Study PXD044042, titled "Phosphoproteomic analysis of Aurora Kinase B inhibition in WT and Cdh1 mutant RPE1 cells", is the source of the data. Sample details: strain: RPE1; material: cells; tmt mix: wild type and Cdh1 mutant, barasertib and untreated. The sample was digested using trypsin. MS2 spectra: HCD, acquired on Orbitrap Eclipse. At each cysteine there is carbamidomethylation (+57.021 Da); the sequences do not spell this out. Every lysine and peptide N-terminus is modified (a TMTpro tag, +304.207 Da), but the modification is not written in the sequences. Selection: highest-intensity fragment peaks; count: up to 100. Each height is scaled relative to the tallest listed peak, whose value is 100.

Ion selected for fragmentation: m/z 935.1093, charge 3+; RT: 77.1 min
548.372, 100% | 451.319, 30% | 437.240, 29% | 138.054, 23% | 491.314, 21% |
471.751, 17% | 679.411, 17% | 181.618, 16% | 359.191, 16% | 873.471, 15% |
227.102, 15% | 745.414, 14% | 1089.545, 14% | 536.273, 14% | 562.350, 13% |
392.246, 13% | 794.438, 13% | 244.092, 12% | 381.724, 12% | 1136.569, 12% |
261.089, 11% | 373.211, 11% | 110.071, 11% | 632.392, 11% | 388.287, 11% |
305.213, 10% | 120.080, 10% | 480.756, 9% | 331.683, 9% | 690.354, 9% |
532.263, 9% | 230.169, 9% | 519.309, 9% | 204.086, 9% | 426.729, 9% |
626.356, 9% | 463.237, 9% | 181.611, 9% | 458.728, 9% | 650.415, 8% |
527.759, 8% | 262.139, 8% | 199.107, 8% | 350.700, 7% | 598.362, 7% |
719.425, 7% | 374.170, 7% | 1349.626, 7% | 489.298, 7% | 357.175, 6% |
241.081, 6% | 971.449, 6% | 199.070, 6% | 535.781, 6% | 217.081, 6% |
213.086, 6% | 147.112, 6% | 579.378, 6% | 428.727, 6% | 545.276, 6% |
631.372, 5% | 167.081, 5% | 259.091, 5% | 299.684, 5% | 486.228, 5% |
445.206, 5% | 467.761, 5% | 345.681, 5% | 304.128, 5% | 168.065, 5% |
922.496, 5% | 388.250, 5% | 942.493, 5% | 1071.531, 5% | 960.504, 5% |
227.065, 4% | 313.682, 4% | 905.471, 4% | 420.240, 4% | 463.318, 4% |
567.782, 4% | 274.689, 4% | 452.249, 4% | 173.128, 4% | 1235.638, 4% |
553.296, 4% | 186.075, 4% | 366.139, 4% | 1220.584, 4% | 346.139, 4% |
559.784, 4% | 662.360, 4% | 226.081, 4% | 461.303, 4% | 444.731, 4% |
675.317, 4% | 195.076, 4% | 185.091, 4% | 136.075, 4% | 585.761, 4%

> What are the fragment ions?
451.32 y1 +K
548.37 y2 +P
274.69 y2 2+
679.41 y3 +M
794.44 y4 +D
922.50 y5 +Q
392.25 b1 +S
491.31 b2 +V
562.35 b3 +A
971.45 b6 +S(ph)NQ
905.47 y5-NH3
553.30 y7-NH3 2+
631.37 b4-H3PO4
745.41 b5-H3PO4
873.47 b6-H3PO4
960.50 b7-H3PO4
1089.55 b8-H3PO4
1220.58 b9-H3PO4
1349.63 b10-H3PO4
463.32 a2
357.18 internal-LQD
120.08 F immonium
305.21 cleaved tag

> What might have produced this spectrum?
#1 SVAS(ph)NQSEMEFSSLQDMPK - confident, 99%